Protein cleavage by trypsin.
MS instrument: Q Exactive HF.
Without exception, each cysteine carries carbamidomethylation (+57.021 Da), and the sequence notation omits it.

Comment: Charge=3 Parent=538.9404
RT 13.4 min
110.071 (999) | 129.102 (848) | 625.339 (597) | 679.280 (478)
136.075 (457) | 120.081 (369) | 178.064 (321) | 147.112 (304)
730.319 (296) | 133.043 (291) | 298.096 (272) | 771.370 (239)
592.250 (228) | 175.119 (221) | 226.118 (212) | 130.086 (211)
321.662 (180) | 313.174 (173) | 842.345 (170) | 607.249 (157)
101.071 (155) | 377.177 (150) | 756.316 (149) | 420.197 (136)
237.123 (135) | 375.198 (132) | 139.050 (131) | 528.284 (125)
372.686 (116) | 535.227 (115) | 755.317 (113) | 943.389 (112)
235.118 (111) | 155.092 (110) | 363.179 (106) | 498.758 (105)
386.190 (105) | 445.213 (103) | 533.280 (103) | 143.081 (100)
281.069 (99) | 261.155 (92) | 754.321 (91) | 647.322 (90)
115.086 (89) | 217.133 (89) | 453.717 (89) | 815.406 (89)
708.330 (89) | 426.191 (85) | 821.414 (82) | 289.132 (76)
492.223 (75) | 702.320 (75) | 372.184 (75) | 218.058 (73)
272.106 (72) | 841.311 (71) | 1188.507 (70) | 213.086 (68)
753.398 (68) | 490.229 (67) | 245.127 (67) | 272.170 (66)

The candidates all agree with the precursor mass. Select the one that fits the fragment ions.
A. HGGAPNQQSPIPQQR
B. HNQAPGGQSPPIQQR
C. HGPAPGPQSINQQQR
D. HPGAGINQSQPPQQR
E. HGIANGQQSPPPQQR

Option D.

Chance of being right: 0.99
Explained peaks:
- 101.071: imm(Q)
- 110.071: imm(H)
- 175.119: y1
- 226.118: internal PGA
- 235.118: b2
- 313.174: y5²⁺
- 363.179: b4
- 420.197: b5
- 528.284: y4
- 533.280: b6
- 625.339: y5
- 647.322: b7
- 753.398: y6
Further peaks fit a co-eluting peptide: HCKPFTYSGCGGNK (3+, m/z 538.24): y1 147.112, y2 261.155, b2 298.096, y4 375.198, b3 426.191, y5 535.227, y6 592.250, y7 679.280, y8 842.345, y9 943.389